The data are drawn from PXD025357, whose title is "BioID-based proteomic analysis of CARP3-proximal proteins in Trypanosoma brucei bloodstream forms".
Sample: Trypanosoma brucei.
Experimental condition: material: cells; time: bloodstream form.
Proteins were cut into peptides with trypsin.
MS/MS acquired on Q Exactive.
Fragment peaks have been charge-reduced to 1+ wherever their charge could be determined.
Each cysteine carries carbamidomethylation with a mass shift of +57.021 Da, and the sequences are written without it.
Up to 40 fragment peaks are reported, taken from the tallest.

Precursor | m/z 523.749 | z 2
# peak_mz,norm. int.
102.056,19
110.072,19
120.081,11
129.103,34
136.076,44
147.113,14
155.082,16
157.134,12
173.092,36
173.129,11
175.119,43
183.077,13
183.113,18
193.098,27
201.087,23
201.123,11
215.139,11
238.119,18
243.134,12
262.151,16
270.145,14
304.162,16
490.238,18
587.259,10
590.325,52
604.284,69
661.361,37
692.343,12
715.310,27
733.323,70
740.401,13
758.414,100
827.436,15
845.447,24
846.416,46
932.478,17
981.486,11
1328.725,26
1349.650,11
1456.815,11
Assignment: EALENWER
Est. probability: 0.99
Matched intensity: 39%; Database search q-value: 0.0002; Source protein: 65 kDa invariant surface glycoprotein, putative (Tb05.30H13.510, Q57VC2); Taxon: Trypanosoma brucei
Peak identities: 102.056 a(1); 173.092 a(2); 175.119 y(1); 183.077 b(2)-H2O; 201.087 b(2); 304.162 y(2); 490.238 y(3); 587.259 y(4)-NH3; 604.284 y(4); 715.310 y(5)-H2O; 733.323 y(5); 846.416 y(6)